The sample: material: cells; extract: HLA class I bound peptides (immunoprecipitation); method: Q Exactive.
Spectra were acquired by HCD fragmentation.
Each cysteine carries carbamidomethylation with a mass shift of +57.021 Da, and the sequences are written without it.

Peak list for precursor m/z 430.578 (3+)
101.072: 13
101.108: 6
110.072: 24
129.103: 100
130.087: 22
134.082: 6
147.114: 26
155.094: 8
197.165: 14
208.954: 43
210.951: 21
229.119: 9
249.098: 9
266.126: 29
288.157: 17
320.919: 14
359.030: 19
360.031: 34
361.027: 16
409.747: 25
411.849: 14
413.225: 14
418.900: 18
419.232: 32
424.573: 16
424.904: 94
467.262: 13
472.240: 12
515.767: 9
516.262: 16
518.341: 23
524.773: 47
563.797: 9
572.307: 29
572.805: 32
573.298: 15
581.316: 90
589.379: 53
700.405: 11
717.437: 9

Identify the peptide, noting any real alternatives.
#1 KLDDTQASRKK, probability 99%

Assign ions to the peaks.
101.072: imm(Q); 101.108: a1; 129.103: y1-H2O; 130.087: y1-NH3; 147.114: y1; 229.119: int(LD); 409.747: y7++; 424.573: p-H2O+++; 424.904: p-NH3+++; 467.262: y8++; 472.240: b4; 515.767: y9-H2O++; 516.262: y9-NH3++; 518.341: y4; 524.773: y9++; 563.797: b10-NH3++; 572.307: b10++; 572.805: y10-NH3++; 581.316: y10++; 589.379: y5; 700.405: y6-NH3; 717.437: y6

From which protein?
THO complex subunit 1 (THOC1, Q96FV9), residues 275 to 285.

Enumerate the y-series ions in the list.
y1, y4, y5, y6, y7, y8, y9 and y10.

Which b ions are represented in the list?
b4 and b10.